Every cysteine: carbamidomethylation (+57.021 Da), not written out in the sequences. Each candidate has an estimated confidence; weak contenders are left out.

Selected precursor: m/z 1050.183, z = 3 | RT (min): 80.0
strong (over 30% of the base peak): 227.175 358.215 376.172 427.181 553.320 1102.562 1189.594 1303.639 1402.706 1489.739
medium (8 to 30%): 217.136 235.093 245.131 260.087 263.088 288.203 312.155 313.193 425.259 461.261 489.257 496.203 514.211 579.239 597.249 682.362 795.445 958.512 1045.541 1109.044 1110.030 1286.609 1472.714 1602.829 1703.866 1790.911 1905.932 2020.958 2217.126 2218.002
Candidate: ILMMISDGAPVDDSTLSVNSGSYLEQHLR 99%
Molecular formula: C134H218N36O47S2 | Monoisotopic mass: 3147.5217 Da | Intensity explained: 92% | Bond coverage: 21 of 28 | Order not fixed by the main ion series: I5-A9, P10-V11, L28-R29
Fragment ions:
mz,ion
288.203,y2
425.259,y3
553.320,y4
682.362,y5
795.445,y6
958.512,y7
1045.541,y8
1102.562,y9
1189.594,y10
1303.639,y11
1402.706,y12
1489.739,y13
1602.829,y14
1703.866,y15
1790.911,y16
1905.932,y17
2020.958,y18
1109.044,y20^2
227.175,b2
358.215,b3
489.257,b4
1286.609,y11-17
1472.714,y13-17
461.261,a4
217.136,int LM-28
235.093,int MM-28
245.131,int LM
260.087,int SDG
263.088,int MM
312.155,int PVD
376.172,int LMM
427.181,int PVDD
514.211,int PVDDS

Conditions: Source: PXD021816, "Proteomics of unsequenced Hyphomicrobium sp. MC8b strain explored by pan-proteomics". Sample organism: Hyphomicrobium sp. MC8b. The sample: strain: MC8b; material: cells; medium: mineral minimal medium; time: exponential phase; genome: PRJEB40967. Proteolytic enzyme: trypsin. Instrument for these spectra: Q Exactive HF.